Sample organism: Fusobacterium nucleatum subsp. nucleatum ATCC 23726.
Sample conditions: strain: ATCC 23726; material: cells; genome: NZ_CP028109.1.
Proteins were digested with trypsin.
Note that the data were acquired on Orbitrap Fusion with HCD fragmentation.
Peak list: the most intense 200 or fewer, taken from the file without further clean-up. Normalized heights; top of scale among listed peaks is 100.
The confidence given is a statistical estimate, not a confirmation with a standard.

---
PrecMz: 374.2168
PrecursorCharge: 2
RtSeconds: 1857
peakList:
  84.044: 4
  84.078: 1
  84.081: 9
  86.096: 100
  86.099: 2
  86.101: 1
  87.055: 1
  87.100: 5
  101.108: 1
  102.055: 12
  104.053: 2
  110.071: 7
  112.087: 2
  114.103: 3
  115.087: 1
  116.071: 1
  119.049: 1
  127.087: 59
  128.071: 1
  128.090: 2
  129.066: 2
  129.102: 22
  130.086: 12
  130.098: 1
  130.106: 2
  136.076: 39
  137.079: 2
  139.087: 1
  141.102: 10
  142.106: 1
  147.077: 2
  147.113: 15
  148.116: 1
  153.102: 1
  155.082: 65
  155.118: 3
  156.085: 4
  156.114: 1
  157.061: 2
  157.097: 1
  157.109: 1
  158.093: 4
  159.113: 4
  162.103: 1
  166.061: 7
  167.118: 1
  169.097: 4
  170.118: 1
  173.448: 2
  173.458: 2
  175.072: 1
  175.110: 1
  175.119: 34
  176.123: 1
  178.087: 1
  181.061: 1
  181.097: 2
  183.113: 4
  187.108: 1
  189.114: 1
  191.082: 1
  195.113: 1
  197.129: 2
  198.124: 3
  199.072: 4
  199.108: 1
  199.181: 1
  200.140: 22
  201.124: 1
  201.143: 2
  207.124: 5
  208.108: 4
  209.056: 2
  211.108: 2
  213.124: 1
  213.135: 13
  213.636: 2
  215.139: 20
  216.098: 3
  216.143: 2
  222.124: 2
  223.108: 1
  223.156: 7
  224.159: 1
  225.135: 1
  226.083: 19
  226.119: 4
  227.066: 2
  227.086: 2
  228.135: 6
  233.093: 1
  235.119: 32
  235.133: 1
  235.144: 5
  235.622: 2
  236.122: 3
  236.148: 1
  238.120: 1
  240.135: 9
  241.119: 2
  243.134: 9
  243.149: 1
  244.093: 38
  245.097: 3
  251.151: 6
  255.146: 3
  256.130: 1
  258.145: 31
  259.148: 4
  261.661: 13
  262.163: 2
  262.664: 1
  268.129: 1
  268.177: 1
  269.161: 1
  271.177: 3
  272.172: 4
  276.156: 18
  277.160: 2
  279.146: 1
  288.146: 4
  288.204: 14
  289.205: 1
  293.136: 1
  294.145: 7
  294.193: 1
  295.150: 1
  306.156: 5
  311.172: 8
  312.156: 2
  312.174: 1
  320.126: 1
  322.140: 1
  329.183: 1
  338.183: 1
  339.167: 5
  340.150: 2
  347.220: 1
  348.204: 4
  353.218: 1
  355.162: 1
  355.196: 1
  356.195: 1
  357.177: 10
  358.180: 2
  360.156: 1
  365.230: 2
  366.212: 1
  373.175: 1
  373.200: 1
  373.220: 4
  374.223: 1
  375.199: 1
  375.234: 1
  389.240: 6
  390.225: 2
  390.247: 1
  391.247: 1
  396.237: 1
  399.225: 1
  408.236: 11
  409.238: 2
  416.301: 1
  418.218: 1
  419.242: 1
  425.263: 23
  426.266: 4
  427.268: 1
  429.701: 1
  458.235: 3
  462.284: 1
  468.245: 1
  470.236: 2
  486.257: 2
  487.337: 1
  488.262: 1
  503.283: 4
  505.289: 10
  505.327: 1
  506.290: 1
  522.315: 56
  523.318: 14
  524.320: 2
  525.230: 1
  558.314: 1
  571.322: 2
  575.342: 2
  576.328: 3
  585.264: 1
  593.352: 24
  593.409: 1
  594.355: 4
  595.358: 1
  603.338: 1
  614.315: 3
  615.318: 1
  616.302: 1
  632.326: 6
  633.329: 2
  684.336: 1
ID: GPAPHIR
Confidence: confident, 98%
PTMs: none | Elemental formula: C33H54N12O8 | Theoretical neutral mass: 746.4188 Da | Share of listed intensity explained: 50% | Backbone bonds with an ion: 5 of 6 | From protein: Ion-translocating oxidoreductase complex subunit D (rnfD, D5RF79) | Position in protein: 8-14 | Organism: Fusobacterium nucleatum | Order not shown by the fragments: G1-P2
What each peak is: Imm-L/I = 86.096, Imm-H = 110.071, Imm-R-17 = 112.087, a2 = 127.087, a2+i = 128.090, PA-28 internal = 141.102, PA-28 internal+i = 142.106, b2 = 155.082, b2+i = 156.085, y1-18 = 157.109, y1-17 = 158.093, PA internal = 169.097, y1 = 175.119, y1+i = 176.123, a3 = 198.124, PH-28 internal = 207.124, b3-18 = 208.108, HI-28 internal = 223.156, HI-28 internal+i = 224.159, b3 = 226.119, PH internal = 235.119, HI internal = 251.151, y4^2 = 261.661, y4^2+i = 262.163, y4^2+2i = 262.664, y2-17 = 271.177, y2 = 288.204, y2+i = 289.205, APH internal = 306.156, PHI internal = 348.204, y3-17 = 408.236, y3-17+i = 409.238, APHI internal = 419.242, y3 = 425.263, y3+i = 426.266, y3+2i = 427.268, y4-17 = 505.289, y4-17+i = 506.290, y4 = 522.315, y4+i = 523.318, y4+2i = 524.320, y5-17 = 576.328, y5 = 593.352, y5+i = 594.355, y5+2i = 595.358